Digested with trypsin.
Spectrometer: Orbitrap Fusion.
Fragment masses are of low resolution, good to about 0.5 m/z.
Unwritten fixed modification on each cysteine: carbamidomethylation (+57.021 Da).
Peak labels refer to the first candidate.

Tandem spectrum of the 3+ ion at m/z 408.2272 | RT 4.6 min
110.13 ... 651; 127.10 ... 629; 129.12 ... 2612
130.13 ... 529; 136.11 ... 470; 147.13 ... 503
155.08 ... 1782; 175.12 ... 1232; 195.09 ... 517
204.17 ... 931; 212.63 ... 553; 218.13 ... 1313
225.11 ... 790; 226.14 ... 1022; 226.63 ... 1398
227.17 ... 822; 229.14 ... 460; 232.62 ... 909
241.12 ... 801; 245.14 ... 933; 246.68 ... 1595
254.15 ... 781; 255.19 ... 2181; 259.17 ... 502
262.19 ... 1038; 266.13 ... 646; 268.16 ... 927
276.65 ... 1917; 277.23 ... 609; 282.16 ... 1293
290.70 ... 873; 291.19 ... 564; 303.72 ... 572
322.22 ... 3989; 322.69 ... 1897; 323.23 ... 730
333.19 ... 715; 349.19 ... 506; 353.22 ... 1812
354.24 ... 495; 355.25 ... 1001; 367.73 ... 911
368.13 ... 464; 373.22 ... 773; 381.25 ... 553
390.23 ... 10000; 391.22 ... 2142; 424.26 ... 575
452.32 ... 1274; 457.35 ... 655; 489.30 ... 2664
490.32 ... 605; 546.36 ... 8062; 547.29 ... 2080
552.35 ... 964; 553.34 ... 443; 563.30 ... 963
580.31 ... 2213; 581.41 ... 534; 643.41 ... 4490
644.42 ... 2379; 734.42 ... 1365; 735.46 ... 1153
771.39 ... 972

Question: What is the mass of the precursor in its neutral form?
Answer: 1221.660 Da, calculated as (m/z − 1.00728) × 3.

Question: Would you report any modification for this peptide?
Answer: Modifications to report: none.

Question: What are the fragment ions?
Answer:
| m/z | ion |
|---|---|
| 390.23 | y4 |
| 546.36 | y6 |
| 643.41 | y7 |
| 322.22 | y7 2+ |
| 489.30 | y5 |
| 644.42 | y7 isotope |
| 580.31 | b6 |
| 255.19 | b5 2+ |
| 391.22 | y4 isotope |
| 547.29 | y6 isotope |
| 226.63 | b4 2+ or b7 3+ |
| 734.42 | b8 |
| 452.32 | b4 |
| 175.12 | y1 |
| 262.19 | y2 |
| 771.39 | y9 |
| 245.14 | y2-NH3 or y5 2+ |
| 367.73 | b8 2+ |
| 290.70 | b6 2+ |
| 373.22 | y4-NH3 |
| 333.19 | y3 |
| 110.13 | Imm-H |
| 490.32 | y5 isotope |
| 424.26 | a4 |
| 581.41 | b6 isotope |

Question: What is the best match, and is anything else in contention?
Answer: KVSHGAPGVGASR
Conf.: 99%
Alternatives: none found

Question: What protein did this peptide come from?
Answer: Small ribosomal subunit protein uS19 (rps19, A9A5J1), residues 111 to 123.

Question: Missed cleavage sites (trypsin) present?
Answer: The enzyme failed to cut after K1, giving a count of 1.

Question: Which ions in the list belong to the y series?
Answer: y1, y2, y3, y4, y5, y6, y7 and y9.